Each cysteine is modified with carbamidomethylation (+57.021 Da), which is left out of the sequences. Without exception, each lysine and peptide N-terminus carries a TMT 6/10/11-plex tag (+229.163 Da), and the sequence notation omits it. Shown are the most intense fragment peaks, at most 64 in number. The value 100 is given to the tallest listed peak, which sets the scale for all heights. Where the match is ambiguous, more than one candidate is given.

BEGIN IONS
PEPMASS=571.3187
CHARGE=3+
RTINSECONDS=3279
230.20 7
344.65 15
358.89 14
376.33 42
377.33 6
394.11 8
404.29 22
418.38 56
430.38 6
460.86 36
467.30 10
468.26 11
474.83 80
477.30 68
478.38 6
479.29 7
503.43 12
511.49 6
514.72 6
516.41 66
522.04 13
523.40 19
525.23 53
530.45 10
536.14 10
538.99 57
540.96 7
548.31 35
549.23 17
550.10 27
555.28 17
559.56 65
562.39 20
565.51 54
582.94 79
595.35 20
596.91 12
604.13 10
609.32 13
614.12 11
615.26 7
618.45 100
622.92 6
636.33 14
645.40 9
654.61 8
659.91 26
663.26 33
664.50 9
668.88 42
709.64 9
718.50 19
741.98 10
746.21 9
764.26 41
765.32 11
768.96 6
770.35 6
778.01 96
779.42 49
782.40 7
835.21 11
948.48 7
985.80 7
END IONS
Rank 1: THYGFLTDATK (99%)
Mods: only the fixed ones
Molecular formula: C73[13C]8H124N16[15N]2O22
Matched intensity: 55%
Protein's organism: Homo sapiens
Peak annotations: b4^2 344.65; y1 376.33; y1+i 377.33; b5^2 418.38; y6-H2O^2 430.38; b2 468.26; b6^2 474.83; y2 477.30; y2+i 478.38; b7-H2O^2 516.41; b7^2 525.23; y3 548.31; p-H2O^3 565.51; b8^2 582.94; b9-H2O^2 609.32; b9^2 618.45; y9^2 622.92; y4-H2O 645.40; b10-H2O^2 659.91; y4 663.26; b10^2 668.88; y5 764.26; y5+i 765.32; b5 835.21; b6 948.48

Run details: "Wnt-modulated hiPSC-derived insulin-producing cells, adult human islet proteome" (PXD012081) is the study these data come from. The biological material was derived from Homo sapiens. Sample details: run type: fraction series; material: hiPSC-derived pancreatic endocrine cells and adult pancreatic islets (mixed in TMT pool); extract: basic pH reversed-phase peptide fraction. The enzyme used for digestion was trypsin. Fragmentation: CID; instrument: Orbitrap Fusion. Expect fragment mass errors of up to 0.5 m/z.